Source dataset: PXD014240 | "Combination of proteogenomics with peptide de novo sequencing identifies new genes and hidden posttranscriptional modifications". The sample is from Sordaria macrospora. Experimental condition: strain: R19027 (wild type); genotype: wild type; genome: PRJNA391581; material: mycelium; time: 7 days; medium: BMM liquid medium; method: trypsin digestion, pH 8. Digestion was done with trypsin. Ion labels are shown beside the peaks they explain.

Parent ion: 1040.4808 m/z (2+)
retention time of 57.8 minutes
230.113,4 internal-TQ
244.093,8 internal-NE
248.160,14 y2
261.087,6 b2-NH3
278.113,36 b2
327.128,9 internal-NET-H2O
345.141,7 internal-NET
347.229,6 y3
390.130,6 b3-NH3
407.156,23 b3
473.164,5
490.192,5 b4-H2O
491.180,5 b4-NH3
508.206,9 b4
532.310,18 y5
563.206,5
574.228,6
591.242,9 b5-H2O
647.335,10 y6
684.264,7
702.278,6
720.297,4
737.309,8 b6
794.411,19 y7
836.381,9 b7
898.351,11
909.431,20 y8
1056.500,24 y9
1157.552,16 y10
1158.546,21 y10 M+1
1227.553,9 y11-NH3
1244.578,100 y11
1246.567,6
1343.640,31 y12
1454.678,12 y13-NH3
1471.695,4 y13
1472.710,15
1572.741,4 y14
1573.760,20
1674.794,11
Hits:
#1 YNETTQVSTFDFDNAVTK (99%)
Modified residues: none | Molecular formula: C91H134N22O34 | Error: +1.8 ppm | Share of listed intensity explained: 83% | Bond coverage: 14 of 17 | From protein: Aminopeptidase (SMACR_00380, A0A8S8ZP02) | Protein's organism: Sordaria macrospora | Order taken from the database: Y1-N2, N14-A15, T17-K18